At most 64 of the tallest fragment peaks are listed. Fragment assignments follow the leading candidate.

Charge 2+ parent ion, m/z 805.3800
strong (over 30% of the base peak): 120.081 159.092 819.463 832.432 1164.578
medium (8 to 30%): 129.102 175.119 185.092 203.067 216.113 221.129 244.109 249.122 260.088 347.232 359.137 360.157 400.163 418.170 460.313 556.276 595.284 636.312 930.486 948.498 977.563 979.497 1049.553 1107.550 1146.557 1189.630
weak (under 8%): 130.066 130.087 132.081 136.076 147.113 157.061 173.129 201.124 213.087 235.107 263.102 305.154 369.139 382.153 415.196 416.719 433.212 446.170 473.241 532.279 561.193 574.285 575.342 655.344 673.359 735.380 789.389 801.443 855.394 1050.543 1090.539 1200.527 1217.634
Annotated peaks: 819.463 (y7); 1164.578 (y10); 159.092 (imm. W); 120.081 (imm. F); 1049.553 (y9); 418.170 (a4); 216.113 (internal-GW-CO); 244.109 (internal-GW); 360.157 (internal-PFD); 203.067 (b2); 260.088 (b3); 359.137 (internal-DGW); 347.232 (y3); 948.498 (y8); 460.313 (y4); 129.102 (y1-H2O); 930.486 (y8-H2O); 1146.557 (y10-H2O); 147.113 (y1); 173.129 (internal-TV-CO); 574.285 (y10-NH3++); 561.193 (b5); 575.342 (y5); 201.124 (internal-TV); 446.170 (b4); 473.241 (internal-PFDL); 801.443 (y7-H2O); 263.102 (internal-FD); 130.087 (y1-NH3); 235.107 (internal-FD-CO); 673.359 (internal-PFDLTV)
Peptide call: SDGWDTEPFDLTVK
Conf.: 90%
Mods: none
Chemical formula: C72H104N16O26
Mass error: +9.1 ppm
Bonds covered: 10 of 13
Species: Sordaria macrospora
Residues the ladder does not order: S1-D2, P8-F9, T12-V13

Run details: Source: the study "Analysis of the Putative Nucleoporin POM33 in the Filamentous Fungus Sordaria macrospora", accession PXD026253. The sample was prepared from Sordaria macrospora. Enzyme used for proteolysis: trypsin. Instrument: Q Exactive HF. Charge deconvolution was applied to those fragments whose charge was readable.